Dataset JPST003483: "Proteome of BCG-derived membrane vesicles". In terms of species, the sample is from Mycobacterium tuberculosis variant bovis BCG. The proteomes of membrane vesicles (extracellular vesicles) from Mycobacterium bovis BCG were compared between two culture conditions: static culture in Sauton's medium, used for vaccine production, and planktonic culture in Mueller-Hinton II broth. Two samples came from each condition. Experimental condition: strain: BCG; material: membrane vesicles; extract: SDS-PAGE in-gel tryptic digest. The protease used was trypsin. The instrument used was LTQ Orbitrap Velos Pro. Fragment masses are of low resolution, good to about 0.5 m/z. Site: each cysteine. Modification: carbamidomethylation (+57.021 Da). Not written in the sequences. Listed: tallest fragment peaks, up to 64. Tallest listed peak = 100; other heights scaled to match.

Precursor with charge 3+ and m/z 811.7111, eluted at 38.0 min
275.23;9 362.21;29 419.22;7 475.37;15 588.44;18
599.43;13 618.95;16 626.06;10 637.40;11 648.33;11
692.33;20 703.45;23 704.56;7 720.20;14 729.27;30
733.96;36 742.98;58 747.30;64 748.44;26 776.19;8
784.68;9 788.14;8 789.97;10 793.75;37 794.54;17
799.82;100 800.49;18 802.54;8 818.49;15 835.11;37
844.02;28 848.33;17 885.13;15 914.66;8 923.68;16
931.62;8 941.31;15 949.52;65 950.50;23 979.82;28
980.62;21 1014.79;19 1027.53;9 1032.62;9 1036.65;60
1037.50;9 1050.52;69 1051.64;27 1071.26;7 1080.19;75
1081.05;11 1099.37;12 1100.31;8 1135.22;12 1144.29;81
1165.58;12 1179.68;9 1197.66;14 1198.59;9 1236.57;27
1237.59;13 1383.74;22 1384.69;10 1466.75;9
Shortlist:
1. GDGSAM[+15.9949]LVTTTDAFTMDDLLSGAK - 99%
Modified residues: oxidation on M6
Bonds covered: 12 of 23
Source protein: Superoxide dismutase [Cu-Zn] (sodC, P9WGE9)
Position in protein: 166-189
Protein's organism: Mycobacterium tuberculosis
Precursor neutral mass: 2432.111 Da
Order not fixed by the main ion series: G1-L7, T10-D12, F14-M16, G22-A23
Labelled peaks: 275.23 -> y(3) | 362.21 -> y(4) | 475.37 -> y(5) | 588.44 -> y(6) | 703.45 -> y(7) | 818.49 -> y(8) | 1197.66 -> y(11) | 599.43 -> y(11)^2 | 793.75 -> y(15)^2 | 844.02 -> y(16)^2 | 648.33 -> b(7) | 747.30 -> b(8) | 848.33 -> b(9) | 1165.58 -> b(12) | 1236.57 -> b(13) | 618.95 -> b(13)^2 | 923.68 -> b(18)^2 | 979.82 -> b(19)^2 | 1036.65 -> b(20)^2 | 1080.19 -> b(21)^2 | 1144.29 -> b(23)^2 | 800.49 -> y(8)-H2O | 835.11 -> y(16)-H2O^2 | 729.27 -> b(8)-H2O | 914.66 -> b(18)-H2O^2 | 1027.53 -> b(20)-H2O^2 | 1071.26 -> b(21)-H2O^2 | 1135.22 -> b(23)-H2O^2 | 692.33 -> y(13)^2 or b(14)^2 | 733.96 -> b(15)-H2O^2 or y(14)-H2O^2 | 742.98 -> b(15)^2 or y(14)^2 | 949.52 -> y(9) or b(10) | 1032.62 -> y(10)-H2O or b(11)-H2O | 1050.52 -> y(10) or b(11) | 1179.68 -> y(23)-H2O^2 or y(11)-H2O | 1383.74 -> y(13) or b(14) | 1466.75 -> y(14)-H2O or b(15)-H2O | 704.56 -> y(7)+i | 748.44 -> b(8)+i | 1198.59 -> y(11)+i | 1237.59 -> b(13)+i